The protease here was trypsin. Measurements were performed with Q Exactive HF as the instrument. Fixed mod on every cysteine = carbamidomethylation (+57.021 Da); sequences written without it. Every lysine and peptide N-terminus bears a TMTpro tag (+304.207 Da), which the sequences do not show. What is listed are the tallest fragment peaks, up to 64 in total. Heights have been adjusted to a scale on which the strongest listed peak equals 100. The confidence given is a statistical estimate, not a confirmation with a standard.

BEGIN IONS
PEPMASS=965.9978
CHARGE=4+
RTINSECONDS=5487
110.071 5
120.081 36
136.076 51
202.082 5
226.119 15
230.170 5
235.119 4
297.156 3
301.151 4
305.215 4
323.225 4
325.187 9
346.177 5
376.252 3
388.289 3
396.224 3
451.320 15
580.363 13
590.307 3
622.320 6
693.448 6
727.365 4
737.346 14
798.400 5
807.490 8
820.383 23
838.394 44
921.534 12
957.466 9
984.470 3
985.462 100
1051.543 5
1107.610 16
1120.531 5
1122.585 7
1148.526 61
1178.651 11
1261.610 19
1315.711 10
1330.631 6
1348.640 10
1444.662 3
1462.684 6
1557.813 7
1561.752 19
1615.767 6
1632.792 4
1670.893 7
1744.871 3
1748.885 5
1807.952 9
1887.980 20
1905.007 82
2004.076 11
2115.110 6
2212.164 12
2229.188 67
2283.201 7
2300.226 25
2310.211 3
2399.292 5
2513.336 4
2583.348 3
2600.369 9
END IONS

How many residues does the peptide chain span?
28 residues long.

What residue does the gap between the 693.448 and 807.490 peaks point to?
The gap is 114.042, which matches asparagine (N), residue mass 114.043.

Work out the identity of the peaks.
451.320	y1
580.363	y2
693.448	y3
807.490	y4
921.534	y5
1107.610	y6
1178.651	y7
1315.711	y8
1557.813	y10
1670.893	y11
1807.952	y12
1905.007	y13
2004.076	y14
2229.188	y16
2300.226	y17
2399.292	y18
2513.336	y19
2600.369	y20
376.252	b1
622.320	b3
737.346	b4
838.394	b5
985.462	b6
1148.526	b7
1261.610	b8
1348.640	b9
1462.684	b10
1561.752	b11
1632.792	b12
1887.980	y13-NH3
2115.110	y15-NH3
2212.164	y16-NH3
2283.201	y17-NH3
2583.348	y20-NH3
820.383	b5-H2O
1330.631	b9-H2O
1615.767	b12-NH3
957.466	a6
1120.531	a7
202.082	int(SN)
226.119	int(PQ)
235.119	int(PH)
297.156	int(APQ)
301.151	int(SNV)
325.187	int(PQV)
396.224	int(VAPQ)
590.307	int(PHLNQ)
727.365	int(PHLNQH)
110.071	H immonium
120.081	F immonium
136.076	Y immonium
305.215	intact tag

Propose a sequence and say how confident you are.
AMDDTFYLSNVAPQVPHLNQHAWNNLEK (99%)

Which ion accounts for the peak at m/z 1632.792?
The ion at m/z 1632.792 is b12, corresponding to the first 12 residues (AMDDTFYLSNVA), charge 1+.

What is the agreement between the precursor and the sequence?
theoretical_mz=965.9973; error=+0.5 ppm.